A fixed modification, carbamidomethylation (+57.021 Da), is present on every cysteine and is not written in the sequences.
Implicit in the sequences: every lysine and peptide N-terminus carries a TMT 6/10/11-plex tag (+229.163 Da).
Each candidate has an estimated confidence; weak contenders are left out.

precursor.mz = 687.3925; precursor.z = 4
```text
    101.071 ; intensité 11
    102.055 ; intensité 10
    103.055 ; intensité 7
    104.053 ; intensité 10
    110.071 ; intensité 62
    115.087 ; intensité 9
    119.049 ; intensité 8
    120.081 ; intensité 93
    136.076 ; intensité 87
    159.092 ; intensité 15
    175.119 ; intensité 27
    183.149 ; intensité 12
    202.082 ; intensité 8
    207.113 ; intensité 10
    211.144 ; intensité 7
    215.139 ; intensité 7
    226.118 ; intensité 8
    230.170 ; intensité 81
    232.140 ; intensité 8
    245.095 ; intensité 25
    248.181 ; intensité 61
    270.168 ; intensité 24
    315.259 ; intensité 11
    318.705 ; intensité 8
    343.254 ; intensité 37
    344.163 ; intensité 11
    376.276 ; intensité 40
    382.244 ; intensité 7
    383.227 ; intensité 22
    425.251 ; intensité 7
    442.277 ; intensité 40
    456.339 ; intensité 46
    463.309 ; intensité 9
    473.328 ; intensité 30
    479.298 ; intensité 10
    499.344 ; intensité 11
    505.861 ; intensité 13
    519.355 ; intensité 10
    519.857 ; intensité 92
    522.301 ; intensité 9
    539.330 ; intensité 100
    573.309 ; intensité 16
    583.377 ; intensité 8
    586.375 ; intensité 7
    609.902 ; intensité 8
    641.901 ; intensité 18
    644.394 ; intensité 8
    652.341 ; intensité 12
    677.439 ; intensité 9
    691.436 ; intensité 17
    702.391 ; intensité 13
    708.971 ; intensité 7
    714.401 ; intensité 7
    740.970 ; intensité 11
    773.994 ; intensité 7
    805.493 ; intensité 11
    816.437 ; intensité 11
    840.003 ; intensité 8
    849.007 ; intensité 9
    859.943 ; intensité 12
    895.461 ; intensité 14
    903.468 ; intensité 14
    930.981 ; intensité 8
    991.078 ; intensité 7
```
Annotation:
175.119  y1
232.140  y2
442.277  y4
539.330  y5
270.168  y5(2+)
702.391  y6
816.437  y7
903.468  y8
343.254  b1
456.339  b2
519.857  b5(2+)
641.901  b7(2+)
691.436  b8(2+)
740.970  b9(2+)
805.493  b10(2+)
849.007  b11(2+)
425.251  y4-NH3
522.301  y5-NH3
840.003  b11-H2O(2+)
315.259  a1
183.149  int. IP-CO
202.082  int. SN
211.144  int. IP
226.118  int. PQ
245.095  int. PM[+15.9949]
344.163  int. PM[+15.9949]V
583.377  int. PQK
101.071  imm Q
102.055  imm E
104.053  imm M
120.081  imm F
136.076  imm Y
230.170  cleaved tag
Assignment: LIPQKPM[+15.9949]VVESFSNYPPLGR
Confidence: 0.99
Mods: oxidation on M7
Chemical formula: C121[13C]8H206N28[15N]2O33S
Theoretical neutral mass: 2745.5293 Da
Error: +4.2 ppm
Explained intensity: 66%
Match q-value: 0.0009
Residues whose order the peaks leave open: P3-K5, P6-M7, P17-L18

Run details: The sample is from Oreochromis niloticus niloticus. The digesting enzyme was trypsin. Run on Q Exactive, fragmented with HCD.